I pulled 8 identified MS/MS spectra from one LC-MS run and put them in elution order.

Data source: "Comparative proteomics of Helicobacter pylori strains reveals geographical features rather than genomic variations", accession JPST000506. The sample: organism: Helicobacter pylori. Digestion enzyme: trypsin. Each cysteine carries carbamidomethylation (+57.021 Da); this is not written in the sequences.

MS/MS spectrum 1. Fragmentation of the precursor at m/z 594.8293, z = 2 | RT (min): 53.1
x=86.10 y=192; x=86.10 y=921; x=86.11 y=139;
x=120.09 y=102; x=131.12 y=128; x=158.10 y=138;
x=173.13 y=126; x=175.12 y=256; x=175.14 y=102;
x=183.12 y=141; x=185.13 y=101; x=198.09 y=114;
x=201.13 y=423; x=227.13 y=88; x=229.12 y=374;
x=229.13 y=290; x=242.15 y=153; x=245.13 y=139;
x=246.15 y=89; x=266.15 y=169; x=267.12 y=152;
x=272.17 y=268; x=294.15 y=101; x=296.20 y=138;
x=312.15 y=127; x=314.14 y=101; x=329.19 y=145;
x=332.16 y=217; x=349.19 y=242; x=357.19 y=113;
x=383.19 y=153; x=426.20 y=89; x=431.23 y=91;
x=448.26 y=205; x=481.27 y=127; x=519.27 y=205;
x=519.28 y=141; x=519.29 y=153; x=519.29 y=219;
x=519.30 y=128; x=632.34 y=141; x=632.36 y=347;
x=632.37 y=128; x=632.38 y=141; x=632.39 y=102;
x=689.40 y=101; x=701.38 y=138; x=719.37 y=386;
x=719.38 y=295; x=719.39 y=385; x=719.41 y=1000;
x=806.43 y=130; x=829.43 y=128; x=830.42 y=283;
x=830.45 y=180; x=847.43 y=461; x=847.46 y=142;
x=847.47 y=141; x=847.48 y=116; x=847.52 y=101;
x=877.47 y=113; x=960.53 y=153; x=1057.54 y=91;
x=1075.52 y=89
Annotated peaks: 86.10: Imm-L/I | 175.12: y1 | 229.12: b2 | 245.13: y2-NH3 | 272.17: internal-SLA | 329.19: internal-IQS | 332.16: y3-NH3 | 349.19: y3 | 431.23: y4-NH3 | 448.26: y4 | 519.29: y5 | 632.37: y6 | 701.38: y7-H2O | 719.41: y7 | 829.43: y8-H2O | 830.45: y8-NH3 | 847.46: y8 | 960.53: y9 | 1057.54: y10-H2O
Interpretation: LDIQSLAVSSR (near certain, 99%)
Modifications: none
Stretches of unproven order: L1-D2

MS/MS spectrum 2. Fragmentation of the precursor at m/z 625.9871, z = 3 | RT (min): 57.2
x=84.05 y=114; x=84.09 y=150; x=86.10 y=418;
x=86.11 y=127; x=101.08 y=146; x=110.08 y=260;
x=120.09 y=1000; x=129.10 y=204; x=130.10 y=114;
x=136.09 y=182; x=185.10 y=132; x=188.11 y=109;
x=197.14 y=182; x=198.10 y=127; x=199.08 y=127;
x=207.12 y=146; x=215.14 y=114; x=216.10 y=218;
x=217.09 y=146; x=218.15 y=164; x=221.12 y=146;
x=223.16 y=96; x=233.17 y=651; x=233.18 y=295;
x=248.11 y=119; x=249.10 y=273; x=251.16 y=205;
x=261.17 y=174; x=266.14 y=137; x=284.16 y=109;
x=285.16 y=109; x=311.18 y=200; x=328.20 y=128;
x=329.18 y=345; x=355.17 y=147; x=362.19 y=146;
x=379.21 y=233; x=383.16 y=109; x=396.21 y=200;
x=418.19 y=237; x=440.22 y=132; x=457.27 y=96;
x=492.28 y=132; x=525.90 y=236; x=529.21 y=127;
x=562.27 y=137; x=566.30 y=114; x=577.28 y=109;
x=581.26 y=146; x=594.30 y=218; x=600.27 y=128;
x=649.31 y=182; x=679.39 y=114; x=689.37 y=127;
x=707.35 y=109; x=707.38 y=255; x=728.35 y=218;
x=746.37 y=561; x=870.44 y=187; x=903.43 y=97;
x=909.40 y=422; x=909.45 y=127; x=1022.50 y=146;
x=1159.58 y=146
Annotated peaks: 129.10: y1-H2O | 218.15: y2 | 233.17: a2 | 261.17: b2 | 328.20: y3-H2O | 329.18: y3-NH3 | 379.21: internal-LQH | 562.27: y5 | 600.27: internal-PSSEQA | 649.31: y6 | 728.35: y7-H2O | 746.37: y7 | 909.45: y8 | 1022.50: y9 | 1159.58: y10
Interpretation: FLNTLQHLYPSSEQAK (near certain, 99%)
Modifications: none
Stretches of unproven order: F1-L2, N3-Q6, S12-Q14, A15-K16

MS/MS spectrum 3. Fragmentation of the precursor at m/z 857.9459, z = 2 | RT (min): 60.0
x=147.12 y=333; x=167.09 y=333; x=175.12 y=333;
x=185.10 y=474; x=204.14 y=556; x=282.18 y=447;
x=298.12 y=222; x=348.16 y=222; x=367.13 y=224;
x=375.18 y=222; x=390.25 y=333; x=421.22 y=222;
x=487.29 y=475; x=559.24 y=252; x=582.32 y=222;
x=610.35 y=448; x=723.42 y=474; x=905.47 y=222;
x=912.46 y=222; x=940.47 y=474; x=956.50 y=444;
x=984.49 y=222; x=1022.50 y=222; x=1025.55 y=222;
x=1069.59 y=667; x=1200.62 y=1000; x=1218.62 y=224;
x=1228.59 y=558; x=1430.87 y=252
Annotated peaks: 147.12: y1 | 204.14: y2 | 375.18: internal-ICT | 390.25: y4 | 487.29: y5 | 610.35: b6 | 723.42: b7 | 984.49: b9 | 1228.59: b11
Interpretation: GVERPAICTLMPSVGK (very likely, 90%)
Modifications: only the fixed ones
Organism: Helicobacter pylori
Stretches of unproven order: G1-A6, C8-T9, L10-M11, S13-V14

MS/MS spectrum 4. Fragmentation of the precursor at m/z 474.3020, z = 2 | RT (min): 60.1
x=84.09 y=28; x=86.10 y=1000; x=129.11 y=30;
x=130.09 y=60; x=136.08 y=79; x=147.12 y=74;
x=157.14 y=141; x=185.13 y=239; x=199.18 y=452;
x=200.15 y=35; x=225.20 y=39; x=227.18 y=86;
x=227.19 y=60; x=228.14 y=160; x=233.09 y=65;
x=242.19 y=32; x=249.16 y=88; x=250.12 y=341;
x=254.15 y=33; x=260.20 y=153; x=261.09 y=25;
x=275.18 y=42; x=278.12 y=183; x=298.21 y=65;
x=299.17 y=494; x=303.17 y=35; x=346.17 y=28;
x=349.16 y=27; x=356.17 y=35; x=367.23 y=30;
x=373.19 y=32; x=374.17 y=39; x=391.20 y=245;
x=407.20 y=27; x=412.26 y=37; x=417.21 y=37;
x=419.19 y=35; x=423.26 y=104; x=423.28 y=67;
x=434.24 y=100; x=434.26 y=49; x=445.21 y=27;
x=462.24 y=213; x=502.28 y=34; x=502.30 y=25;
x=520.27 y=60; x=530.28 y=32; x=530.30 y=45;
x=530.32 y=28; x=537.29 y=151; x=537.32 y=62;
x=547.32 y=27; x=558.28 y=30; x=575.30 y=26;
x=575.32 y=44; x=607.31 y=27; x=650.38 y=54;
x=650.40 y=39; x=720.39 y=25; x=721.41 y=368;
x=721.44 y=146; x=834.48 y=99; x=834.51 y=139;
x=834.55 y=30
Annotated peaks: 199.18: a2 | 227.18: b2 | 242.19: y2-H2O | 260.20: y2 | 298.21: b3 | 299.17: internal-AIN | 391.20: internal-INY | 412.26: internal-LAIN | 423.26: y3 | 462.24: internal-AINY | 520.27: y4-NH3 | 537.29: y4 | 650.38: y5 | 721.41: y6 | 834.51: y7
Interpretation: ILAINYLK (near certain, 99%)
Modifications: none
Stretches of unproven order: L7-K8

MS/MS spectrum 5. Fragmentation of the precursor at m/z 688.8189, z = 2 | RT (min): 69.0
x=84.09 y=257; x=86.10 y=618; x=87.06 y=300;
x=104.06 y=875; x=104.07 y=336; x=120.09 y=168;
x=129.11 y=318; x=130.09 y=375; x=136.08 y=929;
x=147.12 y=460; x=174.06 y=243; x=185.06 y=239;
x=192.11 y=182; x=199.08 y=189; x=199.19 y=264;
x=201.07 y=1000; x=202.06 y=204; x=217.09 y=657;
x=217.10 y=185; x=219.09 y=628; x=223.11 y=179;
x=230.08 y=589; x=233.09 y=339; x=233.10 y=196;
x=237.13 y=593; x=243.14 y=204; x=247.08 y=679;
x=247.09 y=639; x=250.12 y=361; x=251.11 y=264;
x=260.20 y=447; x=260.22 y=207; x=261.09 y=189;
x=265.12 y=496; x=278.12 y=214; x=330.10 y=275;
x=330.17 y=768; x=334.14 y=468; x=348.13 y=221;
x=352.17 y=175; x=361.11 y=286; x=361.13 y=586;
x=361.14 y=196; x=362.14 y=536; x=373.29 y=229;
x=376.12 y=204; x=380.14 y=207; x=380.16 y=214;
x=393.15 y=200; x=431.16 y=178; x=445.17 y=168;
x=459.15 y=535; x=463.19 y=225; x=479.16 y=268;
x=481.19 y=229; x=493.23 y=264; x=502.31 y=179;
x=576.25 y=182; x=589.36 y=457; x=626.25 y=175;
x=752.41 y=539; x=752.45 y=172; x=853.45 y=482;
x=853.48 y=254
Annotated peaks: 129.11: y1-H2O | 130.09: y1-NH3 | 219.09: a2 | 247.08: b2 | 260.20: y2 | 361.11: b3 | 373.29: y3 | 502.31: y4 | 589.36: y5 | 752.41: y6 | 853.48: y7
Interpretation: MDNYTYSELLK (near certain, 99%)
Modifications: none
Organism: Helicobacter pylori
Stretches of unproven order: M1-D2, L10-K11

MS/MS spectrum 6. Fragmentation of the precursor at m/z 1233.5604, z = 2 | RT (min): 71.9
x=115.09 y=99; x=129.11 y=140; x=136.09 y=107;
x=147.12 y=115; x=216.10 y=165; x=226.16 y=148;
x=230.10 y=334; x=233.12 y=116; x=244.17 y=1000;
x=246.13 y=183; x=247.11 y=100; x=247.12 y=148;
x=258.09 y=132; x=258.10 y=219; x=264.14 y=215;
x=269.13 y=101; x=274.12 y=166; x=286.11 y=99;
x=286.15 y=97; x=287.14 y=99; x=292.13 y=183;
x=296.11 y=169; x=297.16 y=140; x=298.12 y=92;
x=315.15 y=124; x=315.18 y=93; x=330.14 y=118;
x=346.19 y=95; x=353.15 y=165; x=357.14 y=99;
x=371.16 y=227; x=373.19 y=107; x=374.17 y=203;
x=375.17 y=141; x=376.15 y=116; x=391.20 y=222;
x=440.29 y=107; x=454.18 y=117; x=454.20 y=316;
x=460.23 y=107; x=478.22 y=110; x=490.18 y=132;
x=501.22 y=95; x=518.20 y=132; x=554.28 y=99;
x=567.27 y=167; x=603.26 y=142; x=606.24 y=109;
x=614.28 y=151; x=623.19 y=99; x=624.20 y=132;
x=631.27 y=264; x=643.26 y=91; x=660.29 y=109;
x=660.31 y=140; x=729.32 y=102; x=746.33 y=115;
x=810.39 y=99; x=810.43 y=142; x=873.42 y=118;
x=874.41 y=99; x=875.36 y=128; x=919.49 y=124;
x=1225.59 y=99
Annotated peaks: 147.12: y1 | 244.17: y2 | 264.14: a2 | 274.12: b2-H2O | 292.13: b2 | 371.16: internal-PASD | 373.19: b3-H2O | 374.17: b3-NH3 | 376.15: internal-DM(ox)I | 391.20: b3 | 440.29: y4-CH4SO | 460.23: b4-H2O | 478.22: b4 | 518.20: internal-PASDM(ox) | 631.27: internal-PASDM(ox)I | 660.29: b6-NH3 | 746.33: b7-H2O | 810.43: y8-CH4SO | 874.41: y8 | 1225.59: y13-CH4SO
Interpretation: QYVSQASVWQASADAPASDM(ox)IPK (very likely, 90%)
Modifications: oxidation on M20
Stretches of unproven order: Q1-Y2, Q5-A15, P16-I21

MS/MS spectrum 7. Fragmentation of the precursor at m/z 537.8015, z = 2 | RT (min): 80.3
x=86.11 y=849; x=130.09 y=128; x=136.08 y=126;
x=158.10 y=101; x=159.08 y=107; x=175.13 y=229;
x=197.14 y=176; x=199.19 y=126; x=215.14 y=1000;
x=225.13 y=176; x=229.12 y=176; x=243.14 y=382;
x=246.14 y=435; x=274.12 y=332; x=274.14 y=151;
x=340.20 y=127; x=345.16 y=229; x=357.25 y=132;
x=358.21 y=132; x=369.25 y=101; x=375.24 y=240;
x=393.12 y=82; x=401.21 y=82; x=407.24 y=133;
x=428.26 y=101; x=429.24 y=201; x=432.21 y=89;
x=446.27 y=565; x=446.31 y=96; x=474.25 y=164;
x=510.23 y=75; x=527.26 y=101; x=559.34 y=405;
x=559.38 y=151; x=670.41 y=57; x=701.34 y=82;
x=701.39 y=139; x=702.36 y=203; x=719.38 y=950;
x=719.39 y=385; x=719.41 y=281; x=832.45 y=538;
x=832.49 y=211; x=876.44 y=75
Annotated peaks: 175.13: y1 | 215.14: a2 | 225.13: b2-H2O | 243.14: b2 | 345.16: internal-CIA | 358.21: y3-NH3 | 375.24: y3 | 428.26: y4-H2O | 429.24: y4-NH3 | 446.27: y4 | 559.34: y5 | 701.39: y6-H2O | 702.36: y6-NH3 | 719.39: y6 | 832.49: y7
Interpretation: ELICIASLR (near certain, 99%)
Modifications: only the fixed ones
Stretches of unproven order: E1-L2, S7-L8

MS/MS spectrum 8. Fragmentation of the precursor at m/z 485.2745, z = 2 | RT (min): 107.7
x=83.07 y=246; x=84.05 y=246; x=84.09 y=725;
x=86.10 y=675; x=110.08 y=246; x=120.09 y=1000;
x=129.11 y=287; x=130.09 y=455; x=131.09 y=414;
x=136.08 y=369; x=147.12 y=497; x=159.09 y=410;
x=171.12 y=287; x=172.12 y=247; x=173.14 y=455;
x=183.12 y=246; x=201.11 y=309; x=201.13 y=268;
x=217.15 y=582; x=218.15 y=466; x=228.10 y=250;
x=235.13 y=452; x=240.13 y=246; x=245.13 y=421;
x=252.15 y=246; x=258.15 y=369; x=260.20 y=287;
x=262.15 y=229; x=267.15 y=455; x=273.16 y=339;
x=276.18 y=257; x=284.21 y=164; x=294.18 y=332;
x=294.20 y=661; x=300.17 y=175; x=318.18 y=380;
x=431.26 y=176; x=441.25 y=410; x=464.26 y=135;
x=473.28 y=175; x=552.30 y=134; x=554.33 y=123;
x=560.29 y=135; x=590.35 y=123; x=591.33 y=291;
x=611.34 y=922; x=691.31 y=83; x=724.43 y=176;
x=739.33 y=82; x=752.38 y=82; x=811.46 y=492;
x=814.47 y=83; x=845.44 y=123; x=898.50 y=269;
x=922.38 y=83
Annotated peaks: 294.18: y2 | 441.25: y3 | 554.33: y4 | 611.34: y5 | 724.43: y6 | 811.46: y7 | 898.50: y8
Interpretation: ASSLGLFFK (near certain, 99%)
Modifications: none
Stretches of unproven order: F8-K9